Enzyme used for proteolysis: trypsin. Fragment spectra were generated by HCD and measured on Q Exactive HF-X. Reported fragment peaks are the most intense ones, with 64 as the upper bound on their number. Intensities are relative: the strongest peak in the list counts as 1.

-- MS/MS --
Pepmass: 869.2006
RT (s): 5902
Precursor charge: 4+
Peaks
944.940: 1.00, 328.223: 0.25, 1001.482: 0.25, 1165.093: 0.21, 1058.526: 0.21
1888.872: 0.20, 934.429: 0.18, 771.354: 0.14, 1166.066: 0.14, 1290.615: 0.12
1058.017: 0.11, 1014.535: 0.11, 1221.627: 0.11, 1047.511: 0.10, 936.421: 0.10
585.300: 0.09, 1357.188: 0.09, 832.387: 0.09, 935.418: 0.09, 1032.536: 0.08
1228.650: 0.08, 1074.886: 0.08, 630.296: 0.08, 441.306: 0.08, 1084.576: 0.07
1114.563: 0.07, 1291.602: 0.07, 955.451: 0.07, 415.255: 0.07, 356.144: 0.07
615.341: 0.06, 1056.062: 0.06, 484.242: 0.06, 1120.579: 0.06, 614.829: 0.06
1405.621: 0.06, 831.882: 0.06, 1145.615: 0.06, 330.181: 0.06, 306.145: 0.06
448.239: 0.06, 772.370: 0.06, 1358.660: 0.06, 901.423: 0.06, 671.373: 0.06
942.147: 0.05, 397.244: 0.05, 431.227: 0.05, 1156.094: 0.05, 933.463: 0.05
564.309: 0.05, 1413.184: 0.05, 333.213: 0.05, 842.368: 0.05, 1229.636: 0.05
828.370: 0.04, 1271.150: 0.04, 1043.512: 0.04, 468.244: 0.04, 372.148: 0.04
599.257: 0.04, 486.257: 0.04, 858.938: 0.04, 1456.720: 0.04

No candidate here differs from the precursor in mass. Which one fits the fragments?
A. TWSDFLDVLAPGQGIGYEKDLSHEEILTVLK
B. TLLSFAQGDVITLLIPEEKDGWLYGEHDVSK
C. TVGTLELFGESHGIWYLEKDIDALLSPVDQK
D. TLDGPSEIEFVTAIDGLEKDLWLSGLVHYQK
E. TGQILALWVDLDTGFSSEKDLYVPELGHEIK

B, namely TLLSFAQGDVITLLIPEEKDGWLYGEHDVSK.

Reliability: 0.99
What each peak is: 333.213 [y3+], 448.239 [y4+], 585.300 [y5+], 771.354 [y7+], 934.429 [y8+], 1047.511 [y9+], 1290.615 [y11+], 1405.621 [y12+], 831.882 [y14++], 1888.872 [y16+], 944.940 [y16++], 630.296 [y16+++], 1001.482 [y17++], 1058.017 [y18++], 1114.563 [y19++], 1165.093 [y20++], 1221.627 [y21++], 1271.150 [y22++], 1357.188 [y24++], 1456.720 [y26++], 328.223 [b3+], 415.255 [b4+], 933.463 [b9+], 1032.536 [b10+], 1145.615 [b11+], 936.421 [y16-NH3++], 1156.094 [y20-H2O++], 397.244 [b4-H2O+], 615.341 [b6-H2O+], 1014.535 [b10-H2O+], 1228.650 [b12-H2O+], 1229.636 [b12-NH3+], 306.145 [SFA internal], 356.144 [PEE internal], 372.148 [AQGD internal], 441.306 [ITLL internal], 484.242 [PEEK internal], 832.387 [y14++ iso1], 1058.526 [y18++ iso1]